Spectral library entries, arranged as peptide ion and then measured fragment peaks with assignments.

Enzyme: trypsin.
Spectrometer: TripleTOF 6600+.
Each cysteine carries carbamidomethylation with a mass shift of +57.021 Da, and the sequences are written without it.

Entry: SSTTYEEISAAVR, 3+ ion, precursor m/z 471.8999
102.053,5.3
136.081,5.3
147.075,5.3 "a2"
171.150,26.2
175.118,7.0 "y1"
199.143,17.5
203.118,8.8
252.149,7.0 "y5++"
256.162,7.0
288.210,5.3
345.222,19.5 "y3"
416.263,36.6 "y4"
442.277,10.5
503.294,100.0 "y5"
522.221,8.8 "b5-H2O"
524.270,5.3
573.328,10.6
599.343,7.0 "y6-NH3"
616.377,14.0 "y6"
651.268,10.5 "b6-H2O"
658.804,5.3
669.280,7.0 "b6"
686.397,5.3
743.429,96.0
745.420,15.8 "y7"
762.294,34.9
777.459,7.0
780.293,14.0 "b7-H2O"
798.316,29.7 "b7"
828.406,3.5
842.487,5.3
856.455,5.3 "y8-H2O"
875.383,5.3
883.420,3.5
911.400,1.8 "b8"
911.455,1.8
941.573,8.8
962.391,3.5
980.421,3.5 "b9-H2O"
1019.483,1.8
1019.542,1.8
1041.563,1.5
1051.587,1.5
1077.374,1.5
1148.562,1.5
1189.621,1.6
1311.682,7.0
Estimated probability: 0.99

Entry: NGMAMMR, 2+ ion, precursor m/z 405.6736
104.053,8.2 "immonium M"
136.073,6.0
147.078,6.0
172.072,22.1 "b2"
175.116,6.0 "y1"
185.126,10.1
187.141,8.1
189.081,6.0
193.091,8.1
215.139,28.2
275.116,8.1 "a3"
286.082,16.1 "b3-NH3"
303.115,24.2 "b3"
306.154,12.2 "y2"
320.150,8.1
367.645,12.1
380.830,12.1
388.655,8.1
391.177,8.1
396.670,14.1 "p-H2O++"
399.838,8.1
437.198,20.3 "y3"
451.770,10.1
497.279,42.3
507.293,8.1
508.234,100.0 "y4"
516.296,18.1
551.811,18.1
585.243,6.0
587.358,10.1
596.345,24.2
614.359,6.0
636.244,4.0
637.357,12.1
639.275,35.4 "y5"
646.369,4.8
682.356,2.0
682.425,4.0
696.299,26.2 "y6"
701.375,2.0
701.434,2.0
706.283,48.3
828.369,2.0
828.425,2.0
831.519,4.0
957.491,1.7
1037.528,1.8
Estimated probability: 0.99

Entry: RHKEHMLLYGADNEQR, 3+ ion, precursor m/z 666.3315
110.074,9.1 "immonium H"
129.103,9.1
136.082,3.8
147.046,3.8
157.109,9.1 "y1-H2O"
223.173,3.8
229.138,3.8
229.631,3.8
235.149,3.8
242.151,3.8
252.148,9.1
275.206,9.1
292.164,9.1
392.181,13.7
438.269,22.8
452.746,13.7
457.749,9.1 "b7-H2O++"
466.759,31.9
467.251,18.2
509.789,9.1
523.289,59.4 "b8++"
523.782,27.3
546.270,18.2 "y4"
605.321,10.0
644.763,13.7
648.322,18.2
649.320,18.2
660.660,13.7 "p-NH3+++"
688.356,22.8 "b5"
732.339,9.1 "y6"
771.342,4.6 "y7-H2O"
771.416,4.6
789.340,95.5 "y7"
816.258,4.6
816.314,4.6
911.931,9.1 "b15++"
932.464,13.7
952.409,52.2 "y8"
970.488,3.8
970.645,3.8
985.369,5.3
995.430,9.1
995.501,4.6
1007.484,3.8
1028.430,3.8
1065.501,50.3 "y9"
1178.575,13.7 "y10"
1178.636,4.6
1208.631,31.9 "b9"
1212.397,4.6
1212.480,4.6
1230.629,3.8
1354.344,4.1
1997.991,100.0
Estimated probability: 0.99

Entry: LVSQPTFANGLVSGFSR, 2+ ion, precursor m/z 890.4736
120.082,6.8 "immonium F"
136.077,13.7
213.160,20.5 "b2"
216.096,6.8 "int. SQ"
251.099,6.8
262.146,6.8 "y2"
279.104,6.8
281.052,3.4
281.092,3.4
322.154,6.8
343.169,6.8
350.138,6.8
360.125,3.4
360.154,3.4
410.237,6.8 "b4-H2O"
523.170,3.4
523.225,3.4
553.279,6.8 "y5"
554.267,6.8
570.240,6.8
640.291,3.4
647.360,6.8
652.314,3.4
652.353,3.4 "y6"
676.852,27.3 "y13++"
708.273,3.4
708.329,3.4
726.316,6.8
741.368,6.8
766.857,6.8
771.440,6.8
822.441,17.1 "y8"
935.969,13.7
936.485,23.9 "y9"
936.526,4.4
993.464,6.8
1007.016,6.8
1007.516,20.5 "y10"
1008.005,10.2
1032.588,6.8
1055.489,3.4
1212.464,3.4
1212.537,3.4
1212.625,3.4
1255.679,6.8
1269.673,10.2
1271.689,6.8
1352.690,100.0 "y13"
1353.721,37.6 "b14-H2O"
1498.700,7.0
1651.647,6.8
1941.988,16.5
2085.064,10.2
Estimated probability: 0.99

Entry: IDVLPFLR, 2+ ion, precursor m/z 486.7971
157.106,4.6
157.127,4.6
185.168,9.1
201.125,30.4 "a2"
229.120,27.4 "b2"
271.163,9.1
288.163,4.6
288.205,9.1 "y2"
300.159,4.6
300.188,4.6
328.189,84.5 "b3"
329.197,1.1
413.276,13.7 "a4"
441.273,22.8 "b4"
452.181,9.1
532.325,100.0 "y4"
573.336,4.6
607.779,9.1
645.408,68.3 "y5"
744.480,90.9 "y6"
781.424,3.9
825.489,3.9
827.427,3.9
859.508,95.4 "y7"
860.497,14.0
874.464,4.6
874.510,2.7
877.894,3.9
942.477,3.9
943.546,3.9
1010.427,3.9
1027.546,3.9
1052.499,3.9
1135.815,4.2
Estimated probability: 0.99